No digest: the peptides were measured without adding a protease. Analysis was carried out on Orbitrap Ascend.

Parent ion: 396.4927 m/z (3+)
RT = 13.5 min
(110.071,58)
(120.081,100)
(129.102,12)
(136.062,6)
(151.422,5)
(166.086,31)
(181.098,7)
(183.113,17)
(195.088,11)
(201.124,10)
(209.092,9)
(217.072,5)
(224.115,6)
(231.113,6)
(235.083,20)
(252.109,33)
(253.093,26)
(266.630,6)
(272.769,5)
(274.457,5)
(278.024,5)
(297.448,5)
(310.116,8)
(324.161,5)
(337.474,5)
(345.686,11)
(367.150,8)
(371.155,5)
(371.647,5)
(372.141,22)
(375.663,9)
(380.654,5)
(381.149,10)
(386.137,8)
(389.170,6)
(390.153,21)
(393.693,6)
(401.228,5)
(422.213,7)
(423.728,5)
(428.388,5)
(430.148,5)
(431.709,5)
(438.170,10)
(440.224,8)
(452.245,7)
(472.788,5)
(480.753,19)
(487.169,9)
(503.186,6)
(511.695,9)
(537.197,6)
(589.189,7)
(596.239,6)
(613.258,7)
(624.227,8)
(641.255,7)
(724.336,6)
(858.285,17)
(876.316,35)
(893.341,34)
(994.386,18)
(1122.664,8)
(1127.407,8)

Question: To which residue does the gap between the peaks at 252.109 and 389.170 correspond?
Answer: The step is 137.061; histidine (H) has residue mass 137.059 and matches it.

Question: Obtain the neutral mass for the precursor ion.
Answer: 1186.456 Da. Working: subtract the proton mass 1.00728 from the m/z, then multiply by 3.

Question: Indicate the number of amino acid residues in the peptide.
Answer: Number of residues: 9.

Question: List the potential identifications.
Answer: NHHDHHDEF
ID confidence: 99%
Other candidates: none

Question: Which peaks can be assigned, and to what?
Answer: imm. H = 110.07 | imm. F = 120.08 | y(1) = 166.09 | b(3)++ = 195.09 | a(2) = 224.12 | b(2)-NH3 = 235.08 | b(2) = 252.11 | HD internal = 253.09 | b(3)-H2O = 371.16 | b(3)-NH3 = 372.14 | b(6)-H2O++ = 380.65 | b(6)-NH3++ = 381.15 | b(3) = 389.17 | HHD internal = 390.15 | b(7)-H2O++ = 438.17 | b(4)-NH3 = 487.17 | b(8)-NH3++ = 503.19 | b(8)++ = 511.70 | a(5) = 613.26 | b(5)-NH3 = 624.23 | b(5) = 641.26 | b(7)-NH3 = 876.32 | b(7) = 893.34

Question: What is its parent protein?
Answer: Protein BEX3 (BEX3, Q00994), residues 99 to 107.